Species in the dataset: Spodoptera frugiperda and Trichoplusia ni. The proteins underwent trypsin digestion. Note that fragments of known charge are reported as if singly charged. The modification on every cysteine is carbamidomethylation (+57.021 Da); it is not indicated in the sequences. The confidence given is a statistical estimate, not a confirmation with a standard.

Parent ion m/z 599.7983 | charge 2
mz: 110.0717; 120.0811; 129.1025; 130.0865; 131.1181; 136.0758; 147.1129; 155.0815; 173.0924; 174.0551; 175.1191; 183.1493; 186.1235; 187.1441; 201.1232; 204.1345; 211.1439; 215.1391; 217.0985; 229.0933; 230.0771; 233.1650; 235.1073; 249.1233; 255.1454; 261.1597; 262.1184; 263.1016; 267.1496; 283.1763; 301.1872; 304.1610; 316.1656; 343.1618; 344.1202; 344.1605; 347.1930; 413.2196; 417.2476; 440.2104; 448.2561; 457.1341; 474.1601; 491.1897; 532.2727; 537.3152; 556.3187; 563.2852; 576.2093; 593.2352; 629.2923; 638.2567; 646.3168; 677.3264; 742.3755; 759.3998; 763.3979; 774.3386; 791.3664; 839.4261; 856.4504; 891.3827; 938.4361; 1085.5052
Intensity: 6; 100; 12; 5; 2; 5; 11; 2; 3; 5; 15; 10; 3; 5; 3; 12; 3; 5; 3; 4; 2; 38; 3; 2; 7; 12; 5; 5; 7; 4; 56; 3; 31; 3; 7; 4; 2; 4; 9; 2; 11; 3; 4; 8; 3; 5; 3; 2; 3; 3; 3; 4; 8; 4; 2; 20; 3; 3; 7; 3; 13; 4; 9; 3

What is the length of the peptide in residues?
Peptide length = 10 residues.

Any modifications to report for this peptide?
None.

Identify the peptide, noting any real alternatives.
IFFNNDFPGK [99%]

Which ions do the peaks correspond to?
{"Imm-F": 120.0811, "y1-H2O": 129.1025, "y1-NH3": 130.0865, "y1": 147.1129, "int. PG": 155.0815, "y2-H2O": 186.1235, "y2": 204.1345, "int. NN": 229.0933, "int. ND": 230.0771, "a2": 233.1650, "int. DF-CO": 235.1073, "b2": 261.1597, "int. FN": 262.1184, "int. DF": 263.1016, "y3-H2O": 283.1763, "y3": 301.1872, "int. NND": 344.1202, "y4": 448.2561, "int. FNND": 491.1897, "y5": 563.2852, "y6": 677.3264, "y7-NH3": 774.3386, "y7": 791.3664, "y8": 938.4361, "y9": 1085.5052}

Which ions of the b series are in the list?
b2.

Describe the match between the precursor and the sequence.
A theoretical m/z of 599.7982 puts the error at +0.2 ppm.

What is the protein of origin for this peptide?
SFRICE_006891 (SFRICE_006891, A0A2H1W8L0, Spodoptera frugiperda), residues 924 to 933; the same sequence is also encoded elsewhere (other genes: 2).

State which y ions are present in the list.
y1, y2, y3, y4, y5, y6, y7, y8 and y9.